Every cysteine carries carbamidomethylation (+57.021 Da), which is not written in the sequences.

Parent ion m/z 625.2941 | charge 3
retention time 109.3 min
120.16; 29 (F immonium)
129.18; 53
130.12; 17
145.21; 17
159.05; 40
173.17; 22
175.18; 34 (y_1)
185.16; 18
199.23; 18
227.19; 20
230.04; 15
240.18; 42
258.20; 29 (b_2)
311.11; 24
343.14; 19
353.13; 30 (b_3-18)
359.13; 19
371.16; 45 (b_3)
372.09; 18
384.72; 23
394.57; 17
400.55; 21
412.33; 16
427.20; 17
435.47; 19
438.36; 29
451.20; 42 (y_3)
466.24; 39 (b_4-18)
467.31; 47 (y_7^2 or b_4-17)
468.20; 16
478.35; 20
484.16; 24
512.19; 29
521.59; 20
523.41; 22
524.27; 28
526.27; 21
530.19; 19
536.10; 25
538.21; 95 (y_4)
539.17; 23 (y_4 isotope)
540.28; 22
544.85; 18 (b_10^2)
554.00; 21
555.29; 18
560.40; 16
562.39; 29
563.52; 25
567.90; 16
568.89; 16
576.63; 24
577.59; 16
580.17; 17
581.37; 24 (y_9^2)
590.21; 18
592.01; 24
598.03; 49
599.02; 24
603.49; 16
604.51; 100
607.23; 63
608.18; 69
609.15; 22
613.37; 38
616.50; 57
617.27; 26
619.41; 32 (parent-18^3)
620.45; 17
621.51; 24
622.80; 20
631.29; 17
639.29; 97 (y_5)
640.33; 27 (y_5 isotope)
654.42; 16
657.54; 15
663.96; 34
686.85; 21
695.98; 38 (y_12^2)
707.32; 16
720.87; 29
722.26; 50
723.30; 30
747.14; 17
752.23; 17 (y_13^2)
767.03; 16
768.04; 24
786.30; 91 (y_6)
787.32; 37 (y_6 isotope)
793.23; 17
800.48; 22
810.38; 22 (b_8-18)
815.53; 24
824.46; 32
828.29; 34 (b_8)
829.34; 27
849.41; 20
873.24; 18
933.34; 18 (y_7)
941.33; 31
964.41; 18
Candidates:
#1 EKLLGDGDLM[Oxidation]M[Oxidation]TSFER (99%)
Mods: oxidation on M10 and oxidation on M11 | Calculated mass: 1872.8598 Da | Source protein: Ankyrin repeat domain-containing protein 11 (Ankrd11, E9Q4F7) | Species: Mus musculus | Measured neutral mass: 1872.860 Da

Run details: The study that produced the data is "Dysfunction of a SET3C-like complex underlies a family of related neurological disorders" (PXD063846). The sample is from Mus musculus. Sample conditions: material: cells; treatment: bait: wild-type EGFP-ANKRD11. Digestion was done with trypsin. Fragmentation: HCD. Expect fragment mass errors of up to 0.5 m/z.